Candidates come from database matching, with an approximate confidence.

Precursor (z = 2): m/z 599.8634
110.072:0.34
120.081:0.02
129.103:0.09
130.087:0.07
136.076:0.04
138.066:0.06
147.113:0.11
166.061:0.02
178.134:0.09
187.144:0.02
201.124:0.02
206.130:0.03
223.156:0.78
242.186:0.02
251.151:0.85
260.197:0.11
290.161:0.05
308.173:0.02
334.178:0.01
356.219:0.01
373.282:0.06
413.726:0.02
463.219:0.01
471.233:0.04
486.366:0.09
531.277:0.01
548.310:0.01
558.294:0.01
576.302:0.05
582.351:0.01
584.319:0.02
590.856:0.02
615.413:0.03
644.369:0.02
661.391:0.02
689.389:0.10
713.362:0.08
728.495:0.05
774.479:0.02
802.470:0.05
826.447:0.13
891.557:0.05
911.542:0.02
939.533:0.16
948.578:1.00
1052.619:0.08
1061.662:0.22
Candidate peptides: {"HIGYLELLLK": "99%"}
Mods: none
Elemental formula: C58H95N13O14
Share of listed intensity explained: 89%
Backbone bonds with an ion: 9 of 9
Protein: Kinase D-interacting substrate of 220 kDa (KIDINS220, Q9ULH0)
Organism: Homo sapiens
What each peak is: {"y1": 147.113, "y2": 260.197, "y3": 373.282, "y4": 486.366, "y5": 615.413, "y6": 728.495, "y7": 891.557, "y8": 948.578, "y9": 1061.662, "b2": 251.151, "b3": 308.173, "b4": 471.233, "b5": 584.319, "b6": 713.362, "b7": 826.447, "b7++": 413.726, "b8": 939.533, "b9": 1052.619, "y1-H2O": 129.103, "y1-NH3": 130.087, "y2-H2O": 242.186, "b3-H2O": 290.161, "a2": 223.156, "a8": 911.542, "precursor-H2O++": 590.856, "internal IGY": 334.178, "internal LEL": 356.219, "internal GYLE": 463.219, "H immonium": 110.072, "Y immonium": 136.076}

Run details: The sample was taken from Homo sapiens. Proteolytic enzyme: trypsin. Spectra were acquired by HCD fragmentation.